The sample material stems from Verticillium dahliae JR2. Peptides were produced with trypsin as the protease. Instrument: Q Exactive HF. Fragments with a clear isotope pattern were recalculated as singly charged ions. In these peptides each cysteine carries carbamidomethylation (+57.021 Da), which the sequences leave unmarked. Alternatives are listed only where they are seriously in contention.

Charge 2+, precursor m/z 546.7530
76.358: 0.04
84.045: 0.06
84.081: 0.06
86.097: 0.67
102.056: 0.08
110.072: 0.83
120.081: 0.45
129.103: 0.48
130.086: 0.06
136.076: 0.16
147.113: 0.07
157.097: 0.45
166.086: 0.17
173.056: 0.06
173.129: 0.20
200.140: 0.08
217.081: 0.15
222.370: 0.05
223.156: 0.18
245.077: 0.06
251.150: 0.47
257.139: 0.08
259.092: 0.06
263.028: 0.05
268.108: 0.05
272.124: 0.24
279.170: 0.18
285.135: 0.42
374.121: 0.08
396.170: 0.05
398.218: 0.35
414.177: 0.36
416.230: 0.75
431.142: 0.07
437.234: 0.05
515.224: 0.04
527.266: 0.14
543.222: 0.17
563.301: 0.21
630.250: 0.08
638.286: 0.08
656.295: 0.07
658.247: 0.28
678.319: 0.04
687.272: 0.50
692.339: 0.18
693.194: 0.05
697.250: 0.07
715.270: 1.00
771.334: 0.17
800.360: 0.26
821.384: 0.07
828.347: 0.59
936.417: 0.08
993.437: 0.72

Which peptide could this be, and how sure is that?
VGDEEFHLF
Est. probability: 0.99

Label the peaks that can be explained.
84.045: imm E-H2O, 86.097: imm L/I, 102.056: imm E, 110.072: imm H, 120.081: imm F, 129.103: a2, 157.097: b2, 166.086: y1, 173.056: GD internal, 217.081: DE-CO internal, 223.156: HL-CO internal, 245.077: DE internal, 251.150: HL internal, 257.139: FH-CO internal, 259.092: EE internal, 272.124: b3, 279.170: y2, 285.135: FH internal, 374.121: DEE internal, 396.170: EFH-H2O internal, 398.218: y3-H2O, 414.177: EFH internal, 416.230: y3, 431.142: GDEE internal, 543.222: EEFH internal, 563.301: y4, 692.339: y5, 821.384: y6, 936.417: y7, 993.437: y8